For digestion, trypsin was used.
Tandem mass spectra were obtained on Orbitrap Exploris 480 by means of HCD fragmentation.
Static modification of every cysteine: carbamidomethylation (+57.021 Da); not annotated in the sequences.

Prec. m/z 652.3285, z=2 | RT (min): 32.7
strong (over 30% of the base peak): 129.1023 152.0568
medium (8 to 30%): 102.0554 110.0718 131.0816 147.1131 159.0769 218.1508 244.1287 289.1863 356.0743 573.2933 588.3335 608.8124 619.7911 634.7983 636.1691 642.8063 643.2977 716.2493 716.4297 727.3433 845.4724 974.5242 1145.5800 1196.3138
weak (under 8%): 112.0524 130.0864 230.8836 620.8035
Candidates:
- SAGNEEDAKIAAK, probability 99%
Modifications: none; Formula: C53H90N16O22; Backbone bonds with an ion: 8 of 12; Order not fixed by the main ion series: G3-N4, D7-I10
Fragment ions:
mz,ion
129.1023,y1-H2O
573.2933,y11^2
147.1131,y1
974.5242,y9
608.8124,y12^2
159.0769,b2
131.0816,a2
1145.5800,y11
218.1508,y2
289.1863,y3
845.4724,y8
716.4297,y7
102.0554,imm(E)
130.0864,y1-NH3